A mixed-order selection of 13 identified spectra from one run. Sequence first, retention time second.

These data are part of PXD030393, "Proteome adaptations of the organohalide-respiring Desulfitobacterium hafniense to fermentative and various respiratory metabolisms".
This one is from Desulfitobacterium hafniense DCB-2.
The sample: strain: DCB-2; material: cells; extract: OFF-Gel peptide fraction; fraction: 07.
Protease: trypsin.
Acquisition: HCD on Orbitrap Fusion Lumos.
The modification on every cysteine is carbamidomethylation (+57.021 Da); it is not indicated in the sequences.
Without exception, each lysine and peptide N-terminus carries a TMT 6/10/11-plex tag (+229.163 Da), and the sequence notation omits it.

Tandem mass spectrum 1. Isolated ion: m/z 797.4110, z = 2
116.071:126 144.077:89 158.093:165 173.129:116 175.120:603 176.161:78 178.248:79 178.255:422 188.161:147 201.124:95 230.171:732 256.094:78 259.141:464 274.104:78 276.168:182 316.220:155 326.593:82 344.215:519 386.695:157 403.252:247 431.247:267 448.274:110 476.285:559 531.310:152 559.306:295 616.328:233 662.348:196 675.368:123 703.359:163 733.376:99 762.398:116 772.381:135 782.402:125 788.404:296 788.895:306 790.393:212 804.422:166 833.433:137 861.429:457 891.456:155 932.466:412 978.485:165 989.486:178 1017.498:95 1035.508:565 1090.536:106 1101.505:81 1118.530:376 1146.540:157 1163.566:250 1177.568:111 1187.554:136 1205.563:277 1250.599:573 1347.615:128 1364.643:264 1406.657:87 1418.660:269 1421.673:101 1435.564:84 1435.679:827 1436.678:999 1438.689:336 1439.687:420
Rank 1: NSQGSSAAGESITR
Confidence in the match: 99%
Runners-up: none close
Peaks accounted for: 230.17 [tag ion] | 175.12 [y1] | 1250.60 [y13] | 1035.51 [y11] | 476.29 [y4] | 344.22 [b1] | 259.14 [y2-NH3] | 861.43 [b7] | 932.47 [b8] | 1118.53 [b10] | 788.90 [parent-NH3(2+)] | 788.40 [parent-H2O(2+)] | 559.31 [b3] | 1205.56 [b11] | 431.25 [b2] | 1163.57 [y12] | 403.25 [a2] | 616.33 [b4] | 790.39 [b6] | 662.35 [y6] | 276.17 [y2] | 989.49 [b9] | 804.42 [y8] | 158.09 [y1-NH3] | 978.49 [y10] | 703.36 [b5] | 1146.54 [y12-NH3] | 316.22 [a1] | 891.46 [y9] | 531.31 [a3] | 833.43 [a7] | 1187.55 [b11-H2O] | 772.38 [b6-H2O] | 675.37 [a5] | 173.13 [SI-CO internal] | 762.40 [a6] | 1177.57 [a11] | 1090.54 [a10] | 201.12 [SI internal] | 1017.50 [y11-H2O] | 1101.51 [b10-NH3] | 274.10 [GES internal] | 256.09 [GES-H2O internal]
Elution time: 47.4 minutes

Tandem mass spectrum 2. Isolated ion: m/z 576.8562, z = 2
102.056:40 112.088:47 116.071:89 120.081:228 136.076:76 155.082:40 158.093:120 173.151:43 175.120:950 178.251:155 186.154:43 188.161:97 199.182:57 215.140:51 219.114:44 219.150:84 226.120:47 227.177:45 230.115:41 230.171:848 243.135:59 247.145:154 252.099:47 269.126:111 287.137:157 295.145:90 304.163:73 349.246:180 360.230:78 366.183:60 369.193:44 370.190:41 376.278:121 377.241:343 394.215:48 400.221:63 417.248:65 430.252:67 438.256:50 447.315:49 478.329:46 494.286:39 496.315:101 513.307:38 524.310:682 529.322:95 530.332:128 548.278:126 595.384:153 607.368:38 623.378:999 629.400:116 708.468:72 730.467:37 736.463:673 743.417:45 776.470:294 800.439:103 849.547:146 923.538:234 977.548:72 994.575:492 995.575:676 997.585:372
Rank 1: FFVIIER
Confidence in the match: 99%
Runners-up: none close
Peaks accounted for: 623.38 [b3] | 175.12 [y1] | 230.17 [tag ion] | 524.31 [b2] | 736.46 [b4] | 377.24 [b1] | 776.47 [y6] | 120.08 [imm. F] | 349.25 [a1] | 287.14 [y2-NH3] | 247.15 [FV internal] | 595.38 [a3] | 849.55 [b5] | 530.33 [y4] | 158.09 [y1-NH3] | 629.40 [y5] | 496.32 [a2] | 219.15 [FV-CO internal] | 360.23 [FVI internal] | 304.16 [y2] | 708.47 [a4] | 417.25 [y3] | 400.22 [y3-NH3] | 243.14 [IE internal] | 199.18 [II-CO internal] | 215.14 [IE-CO internal] | 112.09 [imm. R-NH3] | 227.18 [II internal] | 102.06 [imm. E] | 513.31 [y4-NH3]
Elution time: 107.4 minutes

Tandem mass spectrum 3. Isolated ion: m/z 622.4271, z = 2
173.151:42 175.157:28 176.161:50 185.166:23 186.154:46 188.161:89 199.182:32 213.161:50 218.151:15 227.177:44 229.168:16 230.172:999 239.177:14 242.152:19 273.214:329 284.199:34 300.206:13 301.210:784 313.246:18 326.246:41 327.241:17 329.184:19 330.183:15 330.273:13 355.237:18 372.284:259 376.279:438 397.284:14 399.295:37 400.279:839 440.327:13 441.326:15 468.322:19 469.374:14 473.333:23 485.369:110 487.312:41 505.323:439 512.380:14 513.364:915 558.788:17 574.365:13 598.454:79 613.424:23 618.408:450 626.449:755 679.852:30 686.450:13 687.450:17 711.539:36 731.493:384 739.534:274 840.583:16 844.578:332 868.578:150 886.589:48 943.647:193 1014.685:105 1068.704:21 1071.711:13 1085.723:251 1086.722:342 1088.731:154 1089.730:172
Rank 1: AVLLIEK
Confidence in the match: 99%
Runners-up: none close
Peaks accounted for: 230.17 [tag ion] | 513.36 [b3] | 400.28 [b2] | 301.21 [b1] | 626.45 [b4] | 618.41 [y3] | 505.32 [y2] | 376.28 [y1] | 731.49 [y4] | 844.58 [y5] | 273.21 [a1] | 739.53 [b5] | 372.28 [a2] | 943.65 [y6] | 868.58 [b6] | 485.37 [a3] | 598.45 [a4] | 213.16 [VL internal] | 227.18 [LL internal] | 487.31 [y2-H2O] | 326.25 [VLL internal] | 711.54 [a5] | 199.18 [LL-CO internal] | 613.42 [parent-H2O(2+)] | 185.17 [VL-CO internal] | 840.58 [a6]
Elution time: 94.9 minutes

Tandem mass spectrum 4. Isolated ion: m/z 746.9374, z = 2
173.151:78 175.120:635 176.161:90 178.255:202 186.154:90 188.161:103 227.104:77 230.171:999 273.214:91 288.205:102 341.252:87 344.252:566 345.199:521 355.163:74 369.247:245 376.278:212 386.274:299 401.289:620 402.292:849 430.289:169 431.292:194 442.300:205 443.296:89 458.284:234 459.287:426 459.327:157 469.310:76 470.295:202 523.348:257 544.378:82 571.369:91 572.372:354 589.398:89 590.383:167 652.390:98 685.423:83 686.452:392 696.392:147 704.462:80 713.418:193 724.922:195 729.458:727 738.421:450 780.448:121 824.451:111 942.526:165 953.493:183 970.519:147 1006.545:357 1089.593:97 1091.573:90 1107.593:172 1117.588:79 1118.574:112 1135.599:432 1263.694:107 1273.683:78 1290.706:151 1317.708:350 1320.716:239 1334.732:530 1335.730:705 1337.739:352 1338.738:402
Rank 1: RTPEQEFK
Confidence in the match: 99%
Runners-up: none close
Peaks accounted for: 230.17 [tag ion] | 738.42 [parent-NH3(2+)] | 1006.55 [y6] | 386.27 [b1] | 523.35 [y2] | 376.28 [y1] | 470.30 [b2-NH3] | 713.42 [b4] | 953.49 [b6-NH3] | 1107.59 [y7] | 942.53 [a6] | 459.33 [a2] | 696.39 [b4-NH3] | 970.52 [b6] | 780.45 [y4] | 824.45 [b5-NH3] | 652.39 [y3] | 1089.59 [y7-H2O] | 685.42 [a4] | 1117.59 [b7] | 469.31 [b2-H2O] | 355.16 [PEQ internal]
Elution time: 57.8 minutes

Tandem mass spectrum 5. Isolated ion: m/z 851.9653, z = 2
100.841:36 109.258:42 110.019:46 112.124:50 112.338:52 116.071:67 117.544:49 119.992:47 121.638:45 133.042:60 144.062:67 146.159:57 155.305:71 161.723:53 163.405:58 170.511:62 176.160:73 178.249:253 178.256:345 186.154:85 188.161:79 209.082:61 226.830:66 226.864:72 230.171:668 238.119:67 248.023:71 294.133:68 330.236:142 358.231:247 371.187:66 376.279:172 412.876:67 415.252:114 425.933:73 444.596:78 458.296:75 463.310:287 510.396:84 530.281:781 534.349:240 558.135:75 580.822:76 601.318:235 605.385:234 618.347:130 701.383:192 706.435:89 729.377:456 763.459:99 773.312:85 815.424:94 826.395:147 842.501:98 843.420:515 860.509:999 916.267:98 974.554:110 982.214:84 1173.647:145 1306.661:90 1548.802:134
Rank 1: QGDAQNPGTAASK
Confidence in the match: 99%
Runners-up: none close
Peaks accounted for: 860.51 [y7] | 530.28 [b3] | 230.17 [tag ion] | 843.42 [b6] | 729.38 [b5] | 463.31 [y2] | 358.23 [b1] | 534.35 [y3] | 601.32 [b4] | 605.39 [y4] | 701.38 [a5] | 376.28 [y1] | 826.40 [b6-NH3] | 1173.65 [y10] | 330.24 [a1] | 415.25 [b2] | 974.55 [y8] | 763.46 [y6] | 842.50 [y7-H2O] | 815.42 [a6] | 706.44 [y5]
Elution time: 50.5 minutes

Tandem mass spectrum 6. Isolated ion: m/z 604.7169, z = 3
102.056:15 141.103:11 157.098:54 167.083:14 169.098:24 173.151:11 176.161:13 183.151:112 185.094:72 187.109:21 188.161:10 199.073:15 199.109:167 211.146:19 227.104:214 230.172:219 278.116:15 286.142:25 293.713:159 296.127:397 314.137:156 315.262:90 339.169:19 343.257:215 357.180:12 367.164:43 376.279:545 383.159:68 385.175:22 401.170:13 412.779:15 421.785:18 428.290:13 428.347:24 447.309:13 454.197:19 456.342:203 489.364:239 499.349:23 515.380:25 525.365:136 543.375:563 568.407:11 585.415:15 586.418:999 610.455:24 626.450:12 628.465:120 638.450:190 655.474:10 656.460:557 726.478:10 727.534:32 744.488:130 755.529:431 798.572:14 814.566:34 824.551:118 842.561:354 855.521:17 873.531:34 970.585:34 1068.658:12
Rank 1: IISIVSPESAPIK
Confidence in the match: 99%
Runners-up: none close
Peaks accounted for: 586.42 [y3] | 543.38 [b3] | 656.46 [b4] | 376.28 [y1] | 755.53 [b5] | 296.13 [SPE-H2O internal] | 842.56 [b6] | 489.36 [y2] | 230.17 [tag ion] | 343.26 [b1] | 227.10 [PE internal] | 456.34 [b2] | 638.45 [b4-H2O] | 199.11 [PE-CO internal] | 293.71 [y3(2+)] | 314.14 [SPE internal] | 525.37 [b3-H2O] | 744.49 [y5] | 628.47 [a4] | 824.55 [b6-H2O] | 183.15 [PI-CO internal] | 315.26 [a1] | 185.09 [SP internal] | 157.10 [SP-CO internal] | 873.53 [y6] | 970.59 [y7] | 814.57 [a6] | 727.53 [a5] | 515.38 [a3] | 169.10 [AP internal] | 428.35 [a2] | 385.18 [PESA internal] | 187.11 [VS internal] | 211.15 [PI internal] | 855.52 [y6-H2O] | 102.06 [imm. E] | 167.08 [SP-H2O internal] | 401.17 [SPES internal] | 1068.66 [b8] | 568.41 [y3-H2O] | 141.10 [AP-CO internal] | 726.48 [y5-H2O]
Elution time: 105.1 minutes

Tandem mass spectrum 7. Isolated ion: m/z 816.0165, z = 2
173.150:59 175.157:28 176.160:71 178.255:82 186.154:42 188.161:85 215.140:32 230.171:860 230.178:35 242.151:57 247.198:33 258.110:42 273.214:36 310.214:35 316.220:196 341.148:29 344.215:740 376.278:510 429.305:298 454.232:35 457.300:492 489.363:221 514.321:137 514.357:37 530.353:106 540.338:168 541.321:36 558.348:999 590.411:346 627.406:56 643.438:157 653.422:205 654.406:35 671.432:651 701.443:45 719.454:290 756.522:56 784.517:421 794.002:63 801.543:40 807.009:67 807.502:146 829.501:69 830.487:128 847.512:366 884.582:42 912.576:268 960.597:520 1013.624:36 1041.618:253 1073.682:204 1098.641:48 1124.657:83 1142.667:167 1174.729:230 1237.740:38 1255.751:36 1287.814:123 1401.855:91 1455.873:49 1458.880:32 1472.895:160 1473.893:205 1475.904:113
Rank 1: NLTIIQETLK
Confidence in the match: 99%
Runners-up: none close
Peaks accounted for: 558.35 [b3] | 230.17 [tag ion] | 344.22 [b1] | 671.43 [b4] | 960.60 [y6] | 376.28 [y1] | 457.30 [b2] | 784.52 [b5] | 847.51 [y5] | 590.41 [y3] | 429.31 [a2] | 719.45 [y4] | 912.58 [b6] | 1041.62 [b7] | 1174.73 [y8] | 489.36 [y2] | 653.42 [b4-H2O] | 1073.68 [y7] | 316.22 [a1] | 540.34 [b3-H2O] | 1142.67 [b8] | 643.44 [a4] | 807.50 [parent-NH3(2+)] | 830.49 [y5-NH3] | 1287.81 [y9] | 530.35 [a3] | 1124.66 [b8-H2O] | 829.50 [y5-H2O] | 807.01 [parent-H2O(2+)] | 242.15 [IQ internal] | 756.52 [a5] | 701.44 [y4-H2O] | 258.11 [QE internal] | 884.58 [a6] | 1237.74 [b9-H2O] | 1255.75 [b9] | 541.32 [b3-NH3] | 1013.62 [a7] | 654.41 [b4-NH3] | 215.14 [LT internal]
Elution time: 101.2 minutes

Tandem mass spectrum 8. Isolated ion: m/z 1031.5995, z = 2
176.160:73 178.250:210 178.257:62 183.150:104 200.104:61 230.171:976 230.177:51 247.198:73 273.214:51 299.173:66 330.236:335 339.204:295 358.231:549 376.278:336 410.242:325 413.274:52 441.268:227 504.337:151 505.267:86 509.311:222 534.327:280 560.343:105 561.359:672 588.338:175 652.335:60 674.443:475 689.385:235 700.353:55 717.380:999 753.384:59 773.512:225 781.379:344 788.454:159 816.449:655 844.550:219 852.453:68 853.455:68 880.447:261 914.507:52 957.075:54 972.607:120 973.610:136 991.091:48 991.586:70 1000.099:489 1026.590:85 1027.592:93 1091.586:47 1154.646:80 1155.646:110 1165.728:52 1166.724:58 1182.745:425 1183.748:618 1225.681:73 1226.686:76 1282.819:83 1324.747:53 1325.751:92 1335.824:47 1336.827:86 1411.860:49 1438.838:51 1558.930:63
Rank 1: QM(+15.99)FEVPIQAVIGQK
Confidence in the match: 99%
Runners-up: none close
Peaks accounted for: 717.38 [b4-CH4SO] | 230.17 [tag ion] | 561.36 [y3] | 816.45 [b5-CH4SO] | 1183.75 [y9 M+1] | 358.23 [b1] | 674.44 [y4] | 1182.75 [y9] | 781.38 [b4] | 376.28 [y1] | 330.24 [a1] | 410.24 [PIQA internal] | 339.20 [PIQ internal] | 880.45 [b5] | 441.27 [b2-CH4SO] | 773.51 [y5] | 509.31 [PIQAV internal] | 844.55 [y6] | 588.34 [b3-CH4SO] | 504.34 [y2] | 973.61 [y7 M+1] | 972.61 [y7] | 1155.65 [b8-CH4SO M+1] | 1027.59 [b7-CH4SO M+1] | 505.27 [b2] | 1026.59 [b7-CH4SO] | 1154.65 [b8-CH4SO] | 1226.69 [b9-CH4SO M+1] | 1225.68 [b9-CH4SO] | 852.45 [a5] | 853.46 [a5 M+1] | 299.17 [QAV internal] | 652.34 [b3] | 753.38 [a4] | 1166.72 [y9-NH3 M+1] | 1324.75 [b10-CH4SO] | 1165.73 [y9-NH3]
Elution time: 107.9 minutes

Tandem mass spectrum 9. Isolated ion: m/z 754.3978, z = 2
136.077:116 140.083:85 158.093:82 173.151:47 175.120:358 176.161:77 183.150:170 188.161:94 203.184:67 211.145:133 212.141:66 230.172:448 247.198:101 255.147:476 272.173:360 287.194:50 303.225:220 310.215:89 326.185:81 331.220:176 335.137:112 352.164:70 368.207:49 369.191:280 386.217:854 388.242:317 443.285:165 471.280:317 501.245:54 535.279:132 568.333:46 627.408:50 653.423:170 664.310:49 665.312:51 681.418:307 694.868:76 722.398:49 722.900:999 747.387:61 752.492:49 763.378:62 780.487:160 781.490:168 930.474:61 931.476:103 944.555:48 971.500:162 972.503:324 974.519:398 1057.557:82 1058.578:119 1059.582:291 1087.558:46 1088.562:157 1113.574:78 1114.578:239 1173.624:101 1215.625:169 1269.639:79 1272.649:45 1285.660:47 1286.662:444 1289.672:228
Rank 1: TGM(+15.99)PIVYDNPR
Confidence in the match: 99%
Runners-up: none close
Peaks accounted for: 386.22 [y3] | 255.15 [y2-NH3] | 230.17 [tag ion] | 272.17 [y2] | 175.12 [y1] | 388.24 [b2] | 471.28 [b3-CH4SO] | 681.42 [b5-CH4SO] | 369.19 [y3-NH3] | 303.23 [a1] | 331.22 [b1] | 780.49 [b6-CH4SO] | 535.28 [b3] | 1058.58 [b8-CH4SO] | 136.08 [imm. Y] | 310.22 [PIV internal] | 158.09 [y1-NH3] | 1113.57 [y10-CH4SO] | 763.38 [y6] | 501.25 [y4] | 664.31 [y5] | 722.40 [parent-CH4SO(2+)] | 368.21 [y3-H2O] | 568.33 [b4-CH4SO]
Elution time: 64.5 minutes

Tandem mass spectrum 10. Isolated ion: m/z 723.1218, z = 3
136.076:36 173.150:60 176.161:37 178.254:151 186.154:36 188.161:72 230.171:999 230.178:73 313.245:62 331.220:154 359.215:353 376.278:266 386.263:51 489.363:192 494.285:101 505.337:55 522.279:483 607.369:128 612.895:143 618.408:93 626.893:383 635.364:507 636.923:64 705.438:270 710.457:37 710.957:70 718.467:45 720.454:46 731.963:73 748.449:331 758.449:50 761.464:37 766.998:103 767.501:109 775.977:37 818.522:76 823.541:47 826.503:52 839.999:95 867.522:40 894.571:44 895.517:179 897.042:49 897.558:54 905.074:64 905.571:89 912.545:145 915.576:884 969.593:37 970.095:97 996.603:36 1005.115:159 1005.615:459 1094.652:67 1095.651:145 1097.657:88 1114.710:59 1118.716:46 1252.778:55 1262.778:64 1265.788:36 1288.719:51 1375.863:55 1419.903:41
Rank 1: EYIIFKPLSELK
Confidence in the match: 99%
Runners-up: none close
Peaks accounted for: 230.17 [tag ion] | 915.58 [y6] | 635.36 [b3] | 522.28 [b2] | 626.89 [b6(2+)] | 359.22 [b1] | 748.45 [b4] | 705.44 [y4] | 376.28 [y1] | 489.36 [y2] | 895.52 [b5] | 331.22 [a1] | 607.37 [a3] | 767.50 [y9(2+) M+1] | 767.00 [y9(2+)] | 494.29 [a2] | 840.00 [b10(2+)] | 618.41 [y3] | 905.57 [y11(2+) M+1] | 818.52 [y5] | 731.96 [b8(2+)] | 905.07 [y11(2+)] | 636.92 [y7(2+)] | 505.34 [FK internal] | 1252.78 [b6] | 897.56 [y6-H2O] | 823.54 [y10(2+)] | 720.45 [a4] | 1419.90 [y8] | 867.52 [a5] | 710.46 [y8(2+)] | 136.08 [imm. Y]
Elution time: 111.6 minutes

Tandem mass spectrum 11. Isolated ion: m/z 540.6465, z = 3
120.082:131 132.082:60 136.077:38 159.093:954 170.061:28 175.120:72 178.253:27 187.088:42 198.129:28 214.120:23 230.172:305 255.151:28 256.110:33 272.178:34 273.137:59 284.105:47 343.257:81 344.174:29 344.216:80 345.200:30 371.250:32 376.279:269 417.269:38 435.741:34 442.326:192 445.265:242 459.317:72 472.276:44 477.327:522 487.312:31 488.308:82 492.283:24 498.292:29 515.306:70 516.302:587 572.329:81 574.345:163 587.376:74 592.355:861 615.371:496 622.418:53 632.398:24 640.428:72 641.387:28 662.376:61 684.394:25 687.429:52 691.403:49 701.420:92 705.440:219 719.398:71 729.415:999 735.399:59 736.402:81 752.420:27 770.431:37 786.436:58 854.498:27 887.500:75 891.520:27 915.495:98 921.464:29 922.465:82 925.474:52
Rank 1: NTAVNWLDTK
Confidence in the match: 99%
Runners-up: none close
Peaks accounted for: 729.42 [b5] | 159.09 [imm. W] | 592.36 [y3] | 516.30 [b3] | 477.33 [y2] | 615.37 [b4] | 230.17 [tag ion] | 376.28 [y1] | 445.27 [b2] | 705.44 [y4] | 574.35 [y3-H2O] | 915.50 [b6] | 701.42 [a5] | 488.31 [a3] | 344.22 [b1] | 887.50 [a6] | 587.38 [a4] | 459.32 [y2-H2O] | 687.43 [y4-H2O] | 417.27 [a2] | 498.29 [b3-H2O] | 891.52 [y5] | 214.12 [VN internal]
Elution time: 90.2 minutes

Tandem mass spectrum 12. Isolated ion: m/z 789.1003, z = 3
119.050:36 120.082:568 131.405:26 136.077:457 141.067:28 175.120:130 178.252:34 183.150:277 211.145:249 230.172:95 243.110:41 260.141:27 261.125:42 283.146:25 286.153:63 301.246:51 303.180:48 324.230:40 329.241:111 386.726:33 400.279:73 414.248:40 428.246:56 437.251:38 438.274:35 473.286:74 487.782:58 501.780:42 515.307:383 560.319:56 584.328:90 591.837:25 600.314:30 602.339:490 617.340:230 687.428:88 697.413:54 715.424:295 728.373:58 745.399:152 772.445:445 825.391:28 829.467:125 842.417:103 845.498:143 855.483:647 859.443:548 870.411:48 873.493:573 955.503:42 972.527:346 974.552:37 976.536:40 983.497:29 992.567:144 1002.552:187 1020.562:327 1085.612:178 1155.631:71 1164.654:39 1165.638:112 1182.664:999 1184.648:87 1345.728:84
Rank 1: VADSLGTFYPLINQGSGLQR
Confidence in the match: 99%
Runners-up: none close
Peaks accounted for: 1182.66 [y11] | 855.48 [b7-H2O] | 873.49 [b7] | 120.08 [imm. F] | 859.44 [y8] | 602.34 [b4] | 136.08 [imm. Y] | 772.45 [b6] | 515.31 [b3] | 972.53 [y9] | 1020.56 [b8] | 715.42 [b5] | 183.15 [PL-CO internal] | 211.15 [PL internal] | 617.34 [y6] | 1002.55 [b8-H2O] | 1085.61 [y10] | 745.40 [y7] | 992.57 [a8] | 845.50 [a7] | 175.12 [y1] | 1165.64 [y11-NH3] | 329.24 [b1] | 842.42 [y8-NH3] | 230.17 [tag ion] | 584.33 [b4-H2O] | 687.43 [a5] | 1345.73 [y12] | 473.29 [y4] | 400.28 [b2] | 286.15 [y2-NH3] | 728.37 [y7-NH3] | 560.32 [y5] | 697.41 [b5-H2O] | 301.25 [a1] | 303.18 [y2] | 955.50 [y9-NH3] | 261.13 [YP internal] | 243.11 [NQ internal] | 324.23 [PLI internal] | 1164.65 [y11-H2O] | 438.27 [PLIN internal] | 600.31 [y6-NH3] | 591.84 [y11(2+)]
Elution time: 111.4 minutes

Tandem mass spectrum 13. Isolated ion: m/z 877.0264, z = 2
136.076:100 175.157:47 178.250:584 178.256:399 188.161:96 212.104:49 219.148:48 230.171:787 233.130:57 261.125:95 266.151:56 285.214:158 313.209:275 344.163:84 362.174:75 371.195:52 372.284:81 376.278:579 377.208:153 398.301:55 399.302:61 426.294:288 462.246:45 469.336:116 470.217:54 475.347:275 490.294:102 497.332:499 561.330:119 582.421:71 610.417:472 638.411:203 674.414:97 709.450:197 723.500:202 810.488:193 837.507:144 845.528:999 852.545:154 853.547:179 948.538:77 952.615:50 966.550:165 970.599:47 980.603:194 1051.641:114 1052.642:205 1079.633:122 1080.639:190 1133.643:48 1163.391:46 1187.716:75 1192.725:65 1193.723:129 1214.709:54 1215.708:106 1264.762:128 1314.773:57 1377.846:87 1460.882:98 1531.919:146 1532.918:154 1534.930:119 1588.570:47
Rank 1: M(+15.99)LALLEQAYVK
Confidence in the match: 99%
Runners-up: none close
Peaks accounted for: 230.17 [tag ion] | 376.28 [y1] | 497.33 [b3-CH4SO] | 610.42 [b4-CH4SO] | 426.29 [b2-CH4SO] | 475.35 [y2] | 638.41 [y3] | 723.50 [b5-CH4SO] | 709.45 [y4] | 980.60 [b7-CH4SO] | 966.55 [y6] | 852.55 [b6-CH4SO] | 377.21 [b1] | 837.51 [y5] | 1079.63 [y7] | 561.33 [b3] | 1051.64 [b8-CH4SO] | 490.29 [b2] | 136.08 [imm. Y] | 674.41 [b4] | 948.54 [y6-H2O] | 1192.73 [y8] | 1214.71 [b9-CH4SO] | 371.20 [LEQ internal]
Elution time: 103.3 minutes